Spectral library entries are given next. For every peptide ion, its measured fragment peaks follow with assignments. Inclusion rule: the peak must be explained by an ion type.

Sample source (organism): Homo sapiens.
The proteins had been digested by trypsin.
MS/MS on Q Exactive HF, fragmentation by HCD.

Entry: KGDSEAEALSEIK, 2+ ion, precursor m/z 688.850
129.102 100 y1-18
130.086 37 y1-17
147.112 65 y1
217.081 19 SE internal
242.186 12 y2-18
260.196 71 y2
301.150 20 b3
476.269 14 y4
660.383 18 y6
717.299 17 b7
788.345 25 b8
860.465 21 y8
901.420 16 b9
971.480 13 y9-18
988.466 13 b10
989.496 18 y9
1099.477 23 b11-18
1117.493 46 b11
1191.552 15 y11
1248.579 40 y12
Match probability: 99%

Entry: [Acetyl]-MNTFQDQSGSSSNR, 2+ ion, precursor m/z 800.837
174.058 31 b1
188.103 31 NT-28 internal
216.098 36 NT internal
288.101 38 b2
371.139 100 b3-18
389.148 46 b3
463.224 35 y4
518.201 37 b4-18
607.285 44 y6
694.308 50 y7
822.368 55 y8
937.395 59 y9
1048.423 19 y10-17
1065.445 96 y10
Match probability: 99%

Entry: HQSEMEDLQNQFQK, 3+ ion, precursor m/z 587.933
110.071 29 imm. H
120.081 22 imm. F
129.102 100 y1-18
130.086 27 y1-17
147.113 40 y1
201.124 37 DL-28 internal
227.066 13 ED-18 internal
229.117 13 DL internal
243.111 24 QN internal
245.075 12 ED internal
257.160 12 y2-18
258.144 23 y2-17
266.125 44 b2
275.172 16 y2
276.133 17 QF internal
422.239 23 y3
482.200 43 b4
532.289 19 y4-18
613.243 38 b5
664.339 37 y5
742.284 14 b6
792.398 24 y6
857.310 85 b7
Match probability: 99%

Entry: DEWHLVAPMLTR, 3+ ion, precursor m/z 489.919
110.072 24 imm. H
175.119 26 y1
201.105 21 PM-28 internal
215.138 6 LT internal
217.081 23 a2
229.101 15 PM internal
245.078 9 b2
251.151 7 HL internal
259.141 11 y2-17
276.166 21 y2
309.175 57 y5^2+
324.145 18 WH internal
372.224 9 y3-17
389.250 83 y3
437.227 12 WHL internal
520.292 66 y4
540.217 14 a4
568.216 37 b4
617.345 100 y5
653.303 14 a5
663.288 6 b5-18
681.298 38 b5
688.380 25 y6
780.372 23 b6
787.448 10 y7
851.402 20 b7
900.524 10 y8
Match probability: 99%